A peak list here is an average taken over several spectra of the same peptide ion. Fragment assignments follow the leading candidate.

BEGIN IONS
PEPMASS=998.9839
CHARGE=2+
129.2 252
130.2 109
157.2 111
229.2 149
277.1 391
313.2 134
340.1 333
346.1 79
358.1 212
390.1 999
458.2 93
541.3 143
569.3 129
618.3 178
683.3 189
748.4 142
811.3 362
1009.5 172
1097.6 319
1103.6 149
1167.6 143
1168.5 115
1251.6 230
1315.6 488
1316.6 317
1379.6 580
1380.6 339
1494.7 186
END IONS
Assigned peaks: y1-H2O (129.2); y2-NH3 (277.1); b3 (390.1); b5 (618.3); y7 (811.3); y9 (1009.5); y11 (1167.6); y11 13C (1168.5); y13 (1379.6); y13 13C (1380.6); y14 (1494.7)
Leading candidate: LFEIDPDGTVVALADM(+15.99)M(+15.99)K, good
Modified residues: oxidation on M16 and oxidation on M17
Monoisotopic mass: 1995.9533 Da
Matched intensity: 53%
Bond coverage: 6 of 17
Order not shown by the fragments: L1-E3, P6-D7, G8-T9, A12-K18

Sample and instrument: The sample under study is from Zea mays. Ion dissociation was performed by HCD. Low-resolution MS/MS; allow 0.5 m/z on fragment masses.